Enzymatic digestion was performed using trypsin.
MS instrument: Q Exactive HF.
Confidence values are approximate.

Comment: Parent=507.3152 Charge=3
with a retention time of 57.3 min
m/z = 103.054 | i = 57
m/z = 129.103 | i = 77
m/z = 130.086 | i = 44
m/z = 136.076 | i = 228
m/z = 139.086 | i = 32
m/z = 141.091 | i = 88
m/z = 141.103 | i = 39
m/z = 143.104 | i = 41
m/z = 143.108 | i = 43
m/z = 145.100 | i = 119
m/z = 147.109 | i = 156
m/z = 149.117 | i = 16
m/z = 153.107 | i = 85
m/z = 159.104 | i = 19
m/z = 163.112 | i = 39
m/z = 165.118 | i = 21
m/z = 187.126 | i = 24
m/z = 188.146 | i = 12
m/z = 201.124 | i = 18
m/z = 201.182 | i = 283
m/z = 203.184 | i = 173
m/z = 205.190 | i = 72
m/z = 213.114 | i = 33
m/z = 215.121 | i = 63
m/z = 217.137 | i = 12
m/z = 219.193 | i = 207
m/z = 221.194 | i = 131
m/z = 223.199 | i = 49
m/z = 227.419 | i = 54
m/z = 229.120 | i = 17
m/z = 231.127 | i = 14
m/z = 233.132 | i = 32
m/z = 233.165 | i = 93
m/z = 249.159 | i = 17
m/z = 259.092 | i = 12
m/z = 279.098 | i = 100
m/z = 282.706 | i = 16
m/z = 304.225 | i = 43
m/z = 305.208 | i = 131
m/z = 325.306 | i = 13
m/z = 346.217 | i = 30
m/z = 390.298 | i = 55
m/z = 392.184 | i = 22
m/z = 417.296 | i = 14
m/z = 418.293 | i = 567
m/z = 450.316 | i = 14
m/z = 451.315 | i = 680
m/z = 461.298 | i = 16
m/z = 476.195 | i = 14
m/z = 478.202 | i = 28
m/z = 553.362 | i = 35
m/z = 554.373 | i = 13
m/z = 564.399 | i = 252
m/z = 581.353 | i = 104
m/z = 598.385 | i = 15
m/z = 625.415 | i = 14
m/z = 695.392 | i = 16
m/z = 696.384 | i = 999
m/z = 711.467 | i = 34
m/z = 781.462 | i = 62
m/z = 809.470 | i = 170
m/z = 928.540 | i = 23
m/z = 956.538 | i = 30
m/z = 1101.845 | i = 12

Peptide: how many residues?
7 residues.

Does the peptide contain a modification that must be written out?
Yes, the peptide carries an iTRAQ 8-plex tag on the N-terminus and an iTRAQ 8-plex tag on K7.

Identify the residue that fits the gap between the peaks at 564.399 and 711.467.
The step is 147.068; phenylalanine (F) has residue mass 147.068 and matches it.

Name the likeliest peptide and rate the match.
[iTRAQ8plex]-LYDLFLK[iTRAQ8plex] (confidence 99%)

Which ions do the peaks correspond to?
451.315 → y1 +K[iTRAQ8plex]
564.399 → y2 +L
282.706 → y2²⁺
711.467 → y3 +F
418.293 → b1 +[iTRAQ8plex]-L
581.353 → b2 +Y
696.384 → b3 +D
809.470 → b4 +L
956.538 → b5 +F
461.298 → y5-H2O²⁺
390.298 → a1
553.362 → a2
928.540 → a5
279.098 → int. YD
136.076 → imm Y
305.208 → intact tag